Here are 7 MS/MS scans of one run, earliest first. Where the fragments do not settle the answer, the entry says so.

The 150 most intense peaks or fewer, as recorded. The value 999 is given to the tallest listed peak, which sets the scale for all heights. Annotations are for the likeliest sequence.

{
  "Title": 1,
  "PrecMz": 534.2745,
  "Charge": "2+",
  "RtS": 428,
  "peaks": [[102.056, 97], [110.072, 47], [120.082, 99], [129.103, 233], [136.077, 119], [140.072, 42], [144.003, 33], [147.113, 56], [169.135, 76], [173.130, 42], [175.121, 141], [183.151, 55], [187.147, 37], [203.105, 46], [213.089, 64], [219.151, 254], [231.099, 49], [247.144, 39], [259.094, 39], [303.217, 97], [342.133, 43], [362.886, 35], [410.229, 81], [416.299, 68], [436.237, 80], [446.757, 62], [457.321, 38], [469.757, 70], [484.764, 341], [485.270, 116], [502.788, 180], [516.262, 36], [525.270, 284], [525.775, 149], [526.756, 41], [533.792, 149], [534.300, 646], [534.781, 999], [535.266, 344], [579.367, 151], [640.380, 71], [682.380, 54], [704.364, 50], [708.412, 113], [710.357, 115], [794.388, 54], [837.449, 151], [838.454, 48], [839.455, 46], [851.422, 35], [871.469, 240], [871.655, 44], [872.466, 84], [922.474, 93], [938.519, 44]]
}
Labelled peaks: a1 at 102.056; Y immonium at 136.077; y1 at 175.121; a2 at 203.105; b2-H2O at 213.089; b2 at 231.099; y2 at 303.217; b3-H2O at 342.133; y6-H2O^2+ at 410.229; y3 at 416.299; y7^2+ at 469.757; parent-H2O^2+ at 525.270; parent-H2O^2+ iso1 at 525.775; EYIK internal at 534.300; y4 at 579.367; y5 at 708.412; y6 at 837.449; y6 iso1 at 838.454; y6 iso2 at 839.455
Leading candidate: ETEEYIKR (prob. 99%)

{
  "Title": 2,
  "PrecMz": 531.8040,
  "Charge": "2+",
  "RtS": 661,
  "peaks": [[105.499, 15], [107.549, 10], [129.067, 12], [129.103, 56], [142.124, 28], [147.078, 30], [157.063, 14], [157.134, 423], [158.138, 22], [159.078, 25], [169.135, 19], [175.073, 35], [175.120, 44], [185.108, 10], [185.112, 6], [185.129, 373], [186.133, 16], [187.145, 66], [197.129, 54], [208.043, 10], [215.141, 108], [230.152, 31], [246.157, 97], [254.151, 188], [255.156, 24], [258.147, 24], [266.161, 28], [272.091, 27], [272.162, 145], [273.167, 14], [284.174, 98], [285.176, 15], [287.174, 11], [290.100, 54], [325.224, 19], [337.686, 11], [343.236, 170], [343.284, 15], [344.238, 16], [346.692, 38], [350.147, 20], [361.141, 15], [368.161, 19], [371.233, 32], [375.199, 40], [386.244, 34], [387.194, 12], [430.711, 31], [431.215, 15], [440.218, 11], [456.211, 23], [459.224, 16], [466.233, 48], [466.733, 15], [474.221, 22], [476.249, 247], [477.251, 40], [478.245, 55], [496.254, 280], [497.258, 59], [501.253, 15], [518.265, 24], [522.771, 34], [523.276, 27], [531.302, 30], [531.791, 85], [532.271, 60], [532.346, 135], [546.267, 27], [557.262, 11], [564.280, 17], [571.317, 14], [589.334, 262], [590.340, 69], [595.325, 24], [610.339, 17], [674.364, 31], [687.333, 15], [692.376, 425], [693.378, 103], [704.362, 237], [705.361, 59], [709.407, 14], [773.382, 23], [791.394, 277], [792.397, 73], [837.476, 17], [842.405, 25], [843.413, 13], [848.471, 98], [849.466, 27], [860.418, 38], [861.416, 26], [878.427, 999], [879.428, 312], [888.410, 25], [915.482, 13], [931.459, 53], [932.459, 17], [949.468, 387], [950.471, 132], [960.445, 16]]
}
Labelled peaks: y1-H2O at 129.103; a2 at 187.145; b2-H2O at 197.129; b2 at 215.141; b3-H2O at 254.151; b3-H2O iso1 at 255.156; TGV internal at 258.147; y2-H2O at 266.161; b3 at 272.162; b3 iso1 at 273.167; y2 at 284.174; y2 iso1 at 285.176; y6-H2O^2+ at 337.686; a4 at 343.236; a4 iso1 at 344.238; y6^2+ at 346.692; PDH internal at 350.147; b4 at 371.233; y4-H2O at 478.245; y4 at 496.254; y4 iso1 at 497.258; PVPDH internal at 546.267; y5 at 595.325; y6-H2O at 674.364; y6 at 692.376; y6 iso1 at 693.378; y8 at 848.471
Leading candidate: ITGVPVPDHK (prob. 99%)
Probably mixed in: LASSDITEAR/2 at m/z 531.78, with y1 at 175.120; b2 at 185.129; y2 at 246.157; y3 at 375.199; b5 at 474.221; y4 at 476.249; y5 at 589.334; y6 at 704.362; y7 at 791.394; y8 at 878.427; y9 at 949.468

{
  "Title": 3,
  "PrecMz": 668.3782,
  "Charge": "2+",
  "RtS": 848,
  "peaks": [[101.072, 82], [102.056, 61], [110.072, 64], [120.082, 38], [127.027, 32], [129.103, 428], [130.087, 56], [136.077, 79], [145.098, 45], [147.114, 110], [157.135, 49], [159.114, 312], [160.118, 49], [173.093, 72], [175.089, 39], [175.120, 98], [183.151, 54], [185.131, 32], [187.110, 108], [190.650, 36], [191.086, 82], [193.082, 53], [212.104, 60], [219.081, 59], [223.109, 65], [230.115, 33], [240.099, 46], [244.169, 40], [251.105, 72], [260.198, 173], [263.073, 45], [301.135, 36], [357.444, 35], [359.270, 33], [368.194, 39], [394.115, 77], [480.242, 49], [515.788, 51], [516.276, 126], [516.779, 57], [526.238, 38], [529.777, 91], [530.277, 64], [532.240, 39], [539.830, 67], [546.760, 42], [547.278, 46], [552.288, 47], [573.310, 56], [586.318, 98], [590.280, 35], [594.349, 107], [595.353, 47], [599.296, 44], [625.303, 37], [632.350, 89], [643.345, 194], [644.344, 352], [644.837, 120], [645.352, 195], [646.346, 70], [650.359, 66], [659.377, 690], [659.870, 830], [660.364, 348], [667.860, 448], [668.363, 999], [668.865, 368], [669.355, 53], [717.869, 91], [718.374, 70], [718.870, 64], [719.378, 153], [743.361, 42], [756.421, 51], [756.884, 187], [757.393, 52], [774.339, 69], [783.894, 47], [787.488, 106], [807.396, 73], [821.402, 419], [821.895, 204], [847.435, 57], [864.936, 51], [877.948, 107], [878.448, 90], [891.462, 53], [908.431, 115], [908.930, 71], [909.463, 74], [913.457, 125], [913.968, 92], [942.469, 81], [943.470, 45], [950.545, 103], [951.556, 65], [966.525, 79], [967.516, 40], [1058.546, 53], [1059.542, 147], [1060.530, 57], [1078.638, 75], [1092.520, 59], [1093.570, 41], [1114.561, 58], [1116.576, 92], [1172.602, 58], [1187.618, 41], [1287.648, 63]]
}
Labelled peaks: a1 at 101.072; E immonium at 102.056; y1-H2O at 129.103; y1-NH3 at 130.087; Y immonium at 136.077; y1 at 147.114; a2 at 230.115; b2-H2O at 240.099; y2 at 260.198; y3 at 359.270; b3-H2O at 368.194; b8-H2O^2+ at 480.242; b9-H2O^2+ at 529.777; b9-H2O^2+ iso1 at 530.277; b4-NH3 at 532.240; y9^2+ at 539.830; b10-H2O^2+ at 586.318; y6 at 659.377; parent-NH3^2+ at 659.870; y7 at 787.488; y8 at 950.545; y8 iso1 at 951.556; b9-H2O at 1058.546; b9-NH3 at 1059.542; y9 at 1078.638; b10-NH3 at 1172.602
Leading candidate: QEKYKGGWVLK (prob. 99%)

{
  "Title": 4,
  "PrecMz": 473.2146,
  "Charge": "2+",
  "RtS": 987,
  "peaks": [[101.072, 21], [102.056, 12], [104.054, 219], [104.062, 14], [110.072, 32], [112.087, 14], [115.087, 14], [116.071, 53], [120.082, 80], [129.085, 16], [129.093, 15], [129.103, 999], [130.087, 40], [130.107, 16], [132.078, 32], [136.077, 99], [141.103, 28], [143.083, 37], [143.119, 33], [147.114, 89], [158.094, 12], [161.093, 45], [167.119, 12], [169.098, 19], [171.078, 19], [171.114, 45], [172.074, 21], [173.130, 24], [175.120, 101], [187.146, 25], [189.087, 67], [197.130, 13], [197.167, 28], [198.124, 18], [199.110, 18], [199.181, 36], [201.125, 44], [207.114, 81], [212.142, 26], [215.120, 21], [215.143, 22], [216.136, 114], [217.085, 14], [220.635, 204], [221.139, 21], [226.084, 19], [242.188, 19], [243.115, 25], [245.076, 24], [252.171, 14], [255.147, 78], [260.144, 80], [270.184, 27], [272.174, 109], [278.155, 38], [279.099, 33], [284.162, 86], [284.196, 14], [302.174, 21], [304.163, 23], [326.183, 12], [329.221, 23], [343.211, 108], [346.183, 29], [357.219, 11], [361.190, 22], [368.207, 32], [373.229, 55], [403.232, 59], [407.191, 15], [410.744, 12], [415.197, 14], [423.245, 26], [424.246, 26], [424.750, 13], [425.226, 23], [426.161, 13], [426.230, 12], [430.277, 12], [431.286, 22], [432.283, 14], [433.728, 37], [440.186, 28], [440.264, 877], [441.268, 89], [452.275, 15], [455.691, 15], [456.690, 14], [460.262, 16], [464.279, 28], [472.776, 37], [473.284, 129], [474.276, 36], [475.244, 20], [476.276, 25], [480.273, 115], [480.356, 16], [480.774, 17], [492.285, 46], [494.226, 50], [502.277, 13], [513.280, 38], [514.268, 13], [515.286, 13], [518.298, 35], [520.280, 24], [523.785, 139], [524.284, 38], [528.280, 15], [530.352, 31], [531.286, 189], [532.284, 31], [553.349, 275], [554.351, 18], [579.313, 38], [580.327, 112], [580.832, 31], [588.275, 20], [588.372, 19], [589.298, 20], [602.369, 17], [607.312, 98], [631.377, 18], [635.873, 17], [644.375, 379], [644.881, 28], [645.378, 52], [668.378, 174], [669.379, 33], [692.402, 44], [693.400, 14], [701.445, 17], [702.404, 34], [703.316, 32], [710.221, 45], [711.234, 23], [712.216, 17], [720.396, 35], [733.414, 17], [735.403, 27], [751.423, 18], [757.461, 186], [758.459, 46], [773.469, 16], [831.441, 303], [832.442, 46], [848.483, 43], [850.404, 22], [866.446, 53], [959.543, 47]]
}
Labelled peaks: Q immonium at 101.072; M immonium at 104.054; F immonium at 120.082; y1-H2O at 129.103; y1-NH3 at 130.087; y1-H2O iso1 at 130.107; Y immonium at 136.077; y1 at 147.114; b2-NH3 at 226.084; y2 at 278.155; y3 at 425.226; y3 iso1 at 426.230; y5 at 703.316
Leading candidate: NQDYFMK (prob. 90%)
Probably mixed in: MKISKYDLPAPR/3 at m/z 473.60, with y1 at 175.120; b2 at 260.144; y2 at 272.174; y3 at 343.211; b3 at 373.229; y4 at 440.264; b4 at 460.262; y5 at 553.349; y6 at 668.378; b6 at 751.423; y7 at 831.441; b7 at 866.446; y8 at 959.543

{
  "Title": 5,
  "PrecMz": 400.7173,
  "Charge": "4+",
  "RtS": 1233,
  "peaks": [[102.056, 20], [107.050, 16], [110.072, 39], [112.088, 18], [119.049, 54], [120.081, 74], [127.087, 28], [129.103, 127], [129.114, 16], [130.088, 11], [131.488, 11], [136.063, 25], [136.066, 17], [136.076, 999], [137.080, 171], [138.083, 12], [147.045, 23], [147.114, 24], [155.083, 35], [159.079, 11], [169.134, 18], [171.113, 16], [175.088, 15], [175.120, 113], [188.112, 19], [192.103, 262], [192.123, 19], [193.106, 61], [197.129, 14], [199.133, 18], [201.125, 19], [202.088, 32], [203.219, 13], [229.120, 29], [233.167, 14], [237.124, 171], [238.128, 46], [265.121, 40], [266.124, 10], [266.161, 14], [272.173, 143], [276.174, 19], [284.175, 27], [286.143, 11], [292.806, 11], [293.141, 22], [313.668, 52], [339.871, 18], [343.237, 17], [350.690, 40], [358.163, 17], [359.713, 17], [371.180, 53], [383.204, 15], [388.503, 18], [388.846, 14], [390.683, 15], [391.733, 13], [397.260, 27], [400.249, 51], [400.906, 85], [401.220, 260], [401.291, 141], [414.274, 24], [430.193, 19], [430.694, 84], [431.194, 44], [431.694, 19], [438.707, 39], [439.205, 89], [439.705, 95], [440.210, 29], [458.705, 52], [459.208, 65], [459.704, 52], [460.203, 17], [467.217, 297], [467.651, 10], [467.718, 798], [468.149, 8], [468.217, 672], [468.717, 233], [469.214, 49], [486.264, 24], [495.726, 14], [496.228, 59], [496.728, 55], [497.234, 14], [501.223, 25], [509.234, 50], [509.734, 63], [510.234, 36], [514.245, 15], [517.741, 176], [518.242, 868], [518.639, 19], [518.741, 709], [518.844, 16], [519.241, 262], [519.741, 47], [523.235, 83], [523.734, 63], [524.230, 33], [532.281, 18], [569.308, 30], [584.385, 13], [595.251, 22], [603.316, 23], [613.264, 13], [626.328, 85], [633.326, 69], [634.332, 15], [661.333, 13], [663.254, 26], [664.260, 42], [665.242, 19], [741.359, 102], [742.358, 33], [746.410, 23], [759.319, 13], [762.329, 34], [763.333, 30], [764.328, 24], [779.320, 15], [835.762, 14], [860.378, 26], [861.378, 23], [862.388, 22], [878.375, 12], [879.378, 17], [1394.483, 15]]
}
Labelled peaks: E immonium at 102.056; H immonium at 110.072; F immonium at 120.081; y1-H2O at 129.103; y1-NH3 at 130.088; y1 at 147.114; y3^2+ at 199.133; a2 at 233.167; y2-H2O at 266.161; y2 at 284.175; y6^2+ at 313.668; y7^2+ at 371.180; y3 at 397.260; y5 at 569.308; y6 at 626.328; y7 at 741.359; y7 iso1 at 742.358; b6 at 746.410
Leading candidate: LFKVEEIDGGDLHK (prob. 90%)

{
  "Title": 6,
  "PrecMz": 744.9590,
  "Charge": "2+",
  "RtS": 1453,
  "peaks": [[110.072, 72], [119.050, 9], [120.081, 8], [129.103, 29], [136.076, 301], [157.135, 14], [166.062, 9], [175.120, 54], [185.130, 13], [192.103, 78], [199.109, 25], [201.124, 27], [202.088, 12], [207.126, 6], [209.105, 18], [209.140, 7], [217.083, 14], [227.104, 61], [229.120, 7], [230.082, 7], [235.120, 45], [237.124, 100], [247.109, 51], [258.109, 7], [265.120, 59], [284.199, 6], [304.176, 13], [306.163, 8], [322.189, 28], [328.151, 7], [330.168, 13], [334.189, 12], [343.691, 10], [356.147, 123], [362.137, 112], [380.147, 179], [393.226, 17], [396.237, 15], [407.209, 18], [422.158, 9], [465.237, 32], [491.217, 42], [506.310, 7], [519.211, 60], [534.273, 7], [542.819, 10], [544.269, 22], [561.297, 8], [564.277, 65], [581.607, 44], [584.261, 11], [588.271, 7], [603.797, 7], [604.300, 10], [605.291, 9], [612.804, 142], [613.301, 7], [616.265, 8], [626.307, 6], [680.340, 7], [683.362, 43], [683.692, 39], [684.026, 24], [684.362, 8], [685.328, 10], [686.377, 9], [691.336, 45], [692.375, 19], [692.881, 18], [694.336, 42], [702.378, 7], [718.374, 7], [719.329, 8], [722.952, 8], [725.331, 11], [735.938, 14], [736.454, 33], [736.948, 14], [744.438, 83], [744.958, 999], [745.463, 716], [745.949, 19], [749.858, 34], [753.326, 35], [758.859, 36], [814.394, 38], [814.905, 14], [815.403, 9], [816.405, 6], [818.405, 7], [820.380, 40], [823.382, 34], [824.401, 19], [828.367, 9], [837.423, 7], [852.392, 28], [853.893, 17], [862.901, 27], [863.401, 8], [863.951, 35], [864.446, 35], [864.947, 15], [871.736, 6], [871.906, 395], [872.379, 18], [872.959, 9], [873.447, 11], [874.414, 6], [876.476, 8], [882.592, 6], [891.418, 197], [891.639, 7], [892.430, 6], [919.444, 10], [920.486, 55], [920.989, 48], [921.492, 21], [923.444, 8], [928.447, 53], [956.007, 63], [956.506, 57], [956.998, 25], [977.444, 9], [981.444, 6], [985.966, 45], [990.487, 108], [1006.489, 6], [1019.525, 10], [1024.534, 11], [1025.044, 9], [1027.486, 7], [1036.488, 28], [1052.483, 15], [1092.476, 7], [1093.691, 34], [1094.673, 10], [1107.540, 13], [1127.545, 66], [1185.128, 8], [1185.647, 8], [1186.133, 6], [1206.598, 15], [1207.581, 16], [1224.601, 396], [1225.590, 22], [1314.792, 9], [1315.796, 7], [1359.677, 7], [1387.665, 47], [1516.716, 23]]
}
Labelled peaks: y1 at 175.120; b7-H2O^2+ at 343.691; b4 at 396.237; b11-H2O^2+ at 542.819; b7-H2O at 686.377; parent-H2O^2+ at 735.938; parent-NH3^2+ at 736.454; parent^2+ at 744.958; parent^2+ iso1 at 745.463; y8 at 882.592; y10 at 1093.691; b13 at 1314.792; b13 iso1 at 1315.796
Leading candidate: APARPNPIALTLVR (prob. 60%)
Probably mixed in: YTDLPEEYPHVAEFHTMR/3 at m/z 745.68, with b2 at 265.120; b3 at 380.147; y3 at 407.209; y4 at 544.269; y5 at 691.336; b6 at 719.329; y6 at 820.380; y7 at 891.418; y8 at 990.487; y9 at 1127.545; y10 at 1224.601; y11 at 1387.665

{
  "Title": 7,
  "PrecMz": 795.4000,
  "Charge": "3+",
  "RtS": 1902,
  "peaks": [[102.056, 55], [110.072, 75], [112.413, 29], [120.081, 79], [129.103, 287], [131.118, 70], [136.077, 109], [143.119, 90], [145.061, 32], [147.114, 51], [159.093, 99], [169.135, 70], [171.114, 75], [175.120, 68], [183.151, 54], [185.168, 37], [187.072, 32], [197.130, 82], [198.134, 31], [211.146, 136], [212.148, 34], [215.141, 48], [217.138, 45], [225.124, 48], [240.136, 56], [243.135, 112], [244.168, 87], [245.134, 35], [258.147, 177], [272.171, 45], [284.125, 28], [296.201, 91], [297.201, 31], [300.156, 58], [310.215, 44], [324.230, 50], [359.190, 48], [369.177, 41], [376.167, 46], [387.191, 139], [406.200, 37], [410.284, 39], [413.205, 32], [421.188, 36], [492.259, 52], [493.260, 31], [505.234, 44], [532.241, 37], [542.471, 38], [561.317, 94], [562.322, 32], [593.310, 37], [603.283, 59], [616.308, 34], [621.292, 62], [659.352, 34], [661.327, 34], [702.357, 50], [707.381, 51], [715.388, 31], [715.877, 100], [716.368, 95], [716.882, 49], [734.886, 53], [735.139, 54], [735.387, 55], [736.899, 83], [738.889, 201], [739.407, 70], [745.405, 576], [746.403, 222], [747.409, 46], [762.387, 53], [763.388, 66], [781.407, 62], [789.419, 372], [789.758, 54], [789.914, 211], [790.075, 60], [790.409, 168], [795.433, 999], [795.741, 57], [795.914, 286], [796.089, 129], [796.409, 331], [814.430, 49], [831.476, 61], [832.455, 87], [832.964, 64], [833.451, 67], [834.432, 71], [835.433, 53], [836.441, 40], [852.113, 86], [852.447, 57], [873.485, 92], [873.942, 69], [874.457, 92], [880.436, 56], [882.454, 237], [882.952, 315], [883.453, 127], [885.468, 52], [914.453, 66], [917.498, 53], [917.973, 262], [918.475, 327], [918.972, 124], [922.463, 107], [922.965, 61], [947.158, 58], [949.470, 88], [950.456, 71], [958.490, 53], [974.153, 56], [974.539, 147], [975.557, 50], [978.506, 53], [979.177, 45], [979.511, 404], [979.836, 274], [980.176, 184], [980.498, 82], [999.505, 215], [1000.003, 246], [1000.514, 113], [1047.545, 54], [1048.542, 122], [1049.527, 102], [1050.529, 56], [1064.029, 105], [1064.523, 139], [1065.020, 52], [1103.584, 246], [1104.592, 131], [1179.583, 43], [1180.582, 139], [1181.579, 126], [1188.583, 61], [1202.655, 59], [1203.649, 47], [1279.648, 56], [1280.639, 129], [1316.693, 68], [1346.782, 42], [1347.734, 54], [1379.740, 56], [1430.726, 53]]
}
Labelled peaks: E immonium at 102.056; F immonium at 120.081; Y immonium at 136.077; b2 at 145.061; W immonium at 159.093; y1 at 175.120; b3-H2O at 240.136; b3 at 258.147; y2 at 272.171; GLE internal at 300.156; b4-H2O at 369.177; b4 at 387.191; LEY internal at 406.200; YAW internal at 421.188; y4 at 492.259; y4 iso1 at 493.260; b5-H2O at 532.241; y11-NH3^2+ at 593.310; b6-H2O at 603.283; b6 at 621.292; y13^2+ at 715.877; y7 at 745.405; y7 iso1 at 746.403; y7 iso2 at 747.409; y14^2+ at 789.419; y14^2+ iso1 at 789.914; y14^2+ iso2 at 790.409; y8 at 873.485; y15-NH3^2+ at 873.942; y15^2+ at 882.454; y15^2+ iso1 at 882.952; y15^2+ iso2 at 883.453; y16^2+ at 917.973; y16^2+ iso1 at 918.475; y16^2+ iso2 at 918.972; y9 at 974.539; y17^2+ at 999.505; y17^2+ iso1 at 1000.003; y17^2+ iso2 at 1000.514; y18^2+ at 1064.029; y18^2+ iso1 at 1064.523; y18^2+ iso2 at 1065.020; y10 at 1103.584; y10 iso1 at 1104.592; y11 at 1202.655; y11 iso1 at 1203.649; y12 at 1316.693; y13 at 1430.726
Leading candidate: SGLEYAWFNNVETKPGVGYPR (prob. 99%)

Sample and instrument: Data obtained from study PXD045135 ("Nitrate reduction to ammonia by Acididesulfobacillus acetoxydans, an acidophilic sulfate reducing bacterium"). Sample from Acididesulfobacillus acetoxydans. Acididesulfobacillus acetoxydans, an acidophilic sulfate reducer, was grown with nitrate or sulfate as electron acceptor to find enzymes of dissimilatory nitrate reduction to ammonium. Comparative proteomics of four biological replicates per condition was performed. Proteolysis was carried out with trypsin. Precursors were fragmented using HCD; instrument: Orbitrap Exploris 480.